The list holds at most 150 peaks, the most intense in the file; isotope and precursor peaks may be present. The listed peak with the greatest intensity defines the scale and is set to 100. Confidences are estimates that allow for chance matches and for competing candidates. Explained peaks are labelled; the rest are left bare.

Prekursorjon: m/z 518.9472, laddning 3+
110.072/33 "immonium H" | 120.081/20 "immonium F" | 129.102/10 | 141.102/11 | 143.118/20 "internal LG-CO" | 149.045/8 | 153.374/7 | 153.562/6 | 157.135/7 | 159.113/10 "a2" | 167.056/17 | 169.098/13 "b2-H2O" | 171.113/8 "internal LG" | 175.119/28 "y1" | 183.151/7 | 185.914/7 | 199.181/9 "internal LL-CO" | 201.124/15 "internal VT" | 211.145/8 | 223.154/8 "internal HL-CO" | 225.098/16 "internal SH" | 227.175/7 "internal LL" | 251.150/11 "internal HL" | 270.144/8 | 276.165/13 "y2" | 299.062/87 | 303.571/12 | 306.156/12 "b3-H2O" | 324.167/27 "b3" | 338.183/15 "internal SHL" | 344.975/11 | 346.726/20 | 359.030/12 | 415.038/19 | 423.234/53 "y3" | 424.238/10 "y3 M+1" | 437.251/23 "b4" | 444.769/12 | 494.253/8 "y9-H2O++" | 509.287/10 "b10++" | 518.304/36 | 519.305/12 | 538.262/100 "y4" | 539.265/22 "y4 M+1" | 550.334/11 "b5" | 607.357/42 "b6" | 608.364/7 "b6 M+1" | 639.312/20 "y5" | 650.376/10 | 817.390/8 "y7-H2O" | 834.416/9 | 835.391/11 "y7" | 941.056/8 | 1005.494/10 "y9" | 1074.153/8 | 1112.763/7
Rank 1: VSHLLGIN(-17.03)VTDFTR
Confidence in the match: 70%
Next best: nothing close
Precursor neutral mass: 1553.820 Da

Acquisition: Species sampled: Bos taurus. Experimental condition: strain: German Holstein; material: kidney cortex and medulla; medium: total mixed ration, 15% crude protein. Proteolytic enzyme: trypsin. The instrument was Q Exactive HF.